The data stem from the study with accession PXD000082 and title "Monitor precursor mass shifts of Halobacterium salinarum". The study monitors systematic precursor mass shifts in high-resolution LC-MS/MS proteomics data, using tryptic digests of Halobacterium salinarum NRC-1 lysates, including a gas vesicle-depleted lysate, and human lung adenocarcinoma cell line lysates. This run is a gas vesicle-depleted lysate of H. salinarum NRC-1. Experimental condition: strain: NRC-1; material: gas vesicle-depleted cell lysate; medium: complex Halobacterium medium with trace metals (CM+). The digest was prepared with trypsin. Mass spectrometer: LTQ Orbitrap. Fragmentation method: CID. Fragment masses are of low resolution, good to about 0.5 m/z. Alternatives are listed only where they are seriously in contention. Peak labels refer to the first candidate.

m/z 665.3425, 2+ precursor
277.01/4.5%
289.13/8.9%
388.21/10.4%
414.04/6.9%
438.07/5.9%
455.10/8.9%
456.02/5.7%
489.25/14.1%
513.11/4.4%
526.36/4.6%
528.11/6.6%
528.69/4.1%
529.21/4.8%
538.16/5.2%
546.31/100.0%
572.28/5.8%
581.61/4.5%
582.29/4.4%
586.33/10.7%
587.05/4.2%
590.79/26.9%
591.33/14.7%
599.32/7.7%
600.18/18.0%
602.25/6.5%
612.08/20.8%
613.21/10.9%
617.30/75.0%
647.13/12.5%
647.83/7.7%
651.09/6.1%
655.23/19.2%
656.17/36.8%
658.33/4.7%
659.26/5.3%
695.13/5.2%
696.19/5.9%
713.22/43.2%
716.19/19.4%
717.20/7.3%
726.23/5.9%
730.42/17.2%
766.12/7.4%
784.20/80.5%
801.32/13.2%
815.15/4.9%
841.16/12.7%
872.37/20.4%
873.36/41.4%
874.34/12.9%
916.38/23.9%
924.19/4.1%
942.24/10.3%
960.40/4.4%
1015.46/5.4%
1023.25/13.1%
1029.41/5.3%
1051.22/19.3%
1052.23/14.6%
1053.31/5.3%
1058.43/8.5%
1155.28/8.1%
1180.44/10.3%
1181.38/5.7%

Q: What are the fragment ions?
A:
y2 +NR	289.13
y3 +V	388.21
y4 +T	489.25
y5 +G	546.31
y6 +A	617.30
y7 +I	730.42
y8 +A	801.32
y9 +D	916.38
y10 +V	1015.46
b4	414.04
b6 +DA	600.18
b7 +I	713.22
b8 +A	784.20
b9 +G	841.16
b10 +T	942.24
b12 +VN	1155.28
y5-H2O	528.11
y6-H2O	599.32
b6-H2O	582.29
b7-H2O	695.13
b7-NH3	696.19
precursor-H2O 2+	656.17

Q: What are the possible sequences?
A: ADQVDAIAGTVNR
Estimated confidence: high
Competing matches: none found